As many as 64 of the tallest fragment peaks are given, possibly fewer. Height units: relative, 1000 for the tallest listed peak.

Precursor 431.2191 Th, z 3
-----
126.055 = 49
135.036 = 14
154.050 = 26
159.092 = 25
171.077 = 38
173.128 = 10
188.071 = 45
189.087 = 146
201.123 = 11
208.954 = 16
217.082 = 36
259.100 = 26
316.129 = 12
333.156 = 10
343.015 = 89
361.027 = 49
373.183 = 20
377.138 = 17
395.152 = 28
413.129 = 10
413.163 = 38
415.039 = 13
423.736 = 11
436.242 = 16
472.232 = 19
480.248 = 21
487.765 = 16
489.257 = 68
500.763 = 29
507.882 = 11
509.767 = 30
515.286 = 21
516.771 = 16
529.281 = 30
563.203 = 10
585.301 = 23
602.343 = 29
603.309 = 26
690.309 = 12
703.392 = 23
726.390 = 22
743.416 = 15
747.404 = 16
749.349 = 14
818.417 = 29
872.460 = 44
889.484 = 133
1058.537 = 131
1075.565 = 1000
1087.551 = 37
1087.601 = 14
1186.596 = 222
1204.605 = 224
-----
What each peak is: 333.156 is y2, 489.257 is y3, 602.343 is y4, 703.392 is y5, 818.417 is y6, 487.765 is y7++, 1075.565 is y8, 1204.605 is y9, 217.082 is b2, 690.309 is b6, 480.248 is b8++, 1087.551 is b9, 316.129 is y2-NH3, 472.232 is y3-NH3, 1058.537 is y8-NH3, 529.281 is y8-H2O++, 1186.596 is y9-H2O, 189.087 is a2, 373.183 is int(TRD), 159.092 is Imm-W
Peptide: SETRDTLRQW
Confidence: 0.99
Mods: none
Formula: C54H86N18O19
Calculated mass: 1290.6317 Da
Precursor error: +2.9 ppm
Share of listed intensity explained: 70%
Cleavages seen: 9 of 9
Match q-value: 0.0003
Protein's organism: Homo sapiens
Neutral mass: 1290.635 Da
Order not shown by the fragments: none

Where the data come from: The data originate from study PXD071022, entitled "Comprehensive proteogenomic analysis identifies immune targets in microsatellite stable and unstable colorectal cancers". The specimen is from Homo sapiens. Experimental condition: material: primary tumor tissue (rectum); clinical group: rectum adenocarcinoma; extract: HLA class I peptides (W6/32 immunoprecipitation). Protease treatment was omitted before the peptides were measured. MS/MS acquired on Orbitrap Ascend.